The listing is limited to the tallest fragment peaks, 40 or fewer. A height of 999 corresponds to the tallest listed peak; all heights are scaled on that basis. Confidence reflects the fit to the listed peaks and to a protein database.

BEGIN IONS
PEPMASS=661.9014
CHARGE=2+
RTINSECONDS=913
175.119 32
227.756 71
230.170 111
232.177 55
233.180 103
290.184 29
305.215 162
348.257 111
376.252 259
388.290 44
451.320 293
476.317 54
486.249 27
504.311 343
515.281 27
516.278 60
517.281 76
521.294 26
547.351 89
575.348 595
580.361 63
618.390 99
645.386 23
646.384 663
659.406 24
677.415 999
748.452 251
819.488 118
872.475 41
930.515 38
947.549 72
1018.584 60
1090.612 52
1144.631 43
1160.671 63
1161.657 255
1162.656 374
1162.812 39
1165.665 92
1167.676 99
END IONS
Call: (+304.21)-AQAAPEK(+304.21) [confident]
Modifications: a TMTpro tag on the N-terminus and a TMTpro tag on K7; Chemical formula: C46[13C]14H101N11[15N]4O17; Theoretical neutral mass: 1321.7851 Da; Precursor mass error: +2.4 ppm; Intensity explained: 71%; Cleavages seen: 6 of 6; Source protein: Neurabin-2 (PPP1R9B, Q96SB3); Residues: 348-354; Species: Homo sapiens; Residues whose order the peaks leave open: none
Assigned peaks: 677.415 -> y3, 646.384 -> b4, 575.348 -> b3, 504.311 -> b2, 451.320 -> y1, 376.252 -> b1, 748.452 -> y4, 305.215 -> tag ion, 819.488 -> y5, 348.257 -> a1, 618.390 -> a4, 547.351 -> a3, 947.549 -> y6, 580.361 -> y2, 476.317 -> a2, 872.475 -> b6, 930.515 -> y6-NH3, 659.406 -> y3-H2O

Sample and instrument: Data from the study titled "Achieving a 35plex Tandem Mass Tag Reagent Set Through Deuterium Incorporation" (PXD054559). The sample derives from Homo sapiens. Experimental condition: material: cells. Protease used: trypsin. These are HCD spectra.